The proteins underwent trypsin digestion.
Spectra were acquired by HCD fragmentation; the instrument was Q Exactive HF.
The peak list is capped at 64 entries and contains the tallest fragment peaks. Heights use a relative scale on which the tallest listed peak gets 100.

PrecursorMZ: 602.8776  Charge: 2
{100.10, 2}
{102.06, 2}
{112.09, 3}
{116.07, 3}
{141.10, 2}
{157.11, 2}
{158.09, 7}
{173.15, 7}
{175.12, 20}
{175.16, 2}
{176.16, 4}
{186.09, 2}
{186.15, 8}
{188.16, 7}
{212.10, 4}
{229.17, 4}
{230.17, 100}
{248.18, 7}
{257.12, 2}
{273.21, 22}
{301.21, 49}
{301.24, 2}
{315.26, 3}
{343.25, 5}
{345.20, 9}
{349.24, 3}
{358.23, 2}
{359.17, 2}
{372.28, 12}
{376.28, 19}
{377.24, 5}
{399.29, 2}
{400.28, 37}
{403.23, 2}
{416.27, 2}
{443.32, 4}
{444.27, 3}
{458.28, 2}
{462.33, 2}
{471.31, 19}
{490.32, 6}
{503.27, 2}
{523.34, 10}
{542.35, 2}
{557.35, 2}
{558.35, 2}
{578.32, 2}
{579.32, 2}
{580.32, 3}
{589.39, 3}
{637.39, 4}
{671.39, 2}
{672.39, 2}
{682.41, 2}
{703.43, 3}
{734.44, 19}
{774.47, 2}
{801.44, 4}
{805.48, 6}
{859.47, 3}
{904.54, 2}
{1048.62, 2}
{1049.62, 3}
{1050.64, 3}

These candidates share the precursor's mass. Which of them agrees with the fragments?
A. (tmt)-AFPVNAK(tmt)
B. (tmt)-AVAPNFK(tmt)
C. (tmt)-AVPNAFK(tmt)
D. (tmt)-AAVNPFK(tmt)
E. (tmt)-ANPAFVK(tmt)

(tmt)-AVAPNFK(tmt), listed as B. Number of matched b and y ions: 3 for A, 10 for B, 7 for C, 7 for D and 3 for E.

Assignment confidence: confident
Ions assigned:
| m/z | ion |
|---|---|
| 376.28 | y1 +K(tmt) |
| 523.34 | y2 +F |
| 637.39 | y3 +N |
| 734.44 | y4 +P |
| 805.48 | y5 +A |
| 904.54 | y6 +V |
| 301.21 | b1 +(tmt)-A |
| 400.28 | b2 +V |
| 471.31 | b3 +A |
| 682.41 | b5 +PN |
| 444.27 | y6-NH3^2+ |
| 273.21 | a1 |
| 372.28 | a2 |
| 443.32 | a3 |
| 212.10 | internal PN |
| 359.17 | internal PNF |
| 230.17 | intact tag |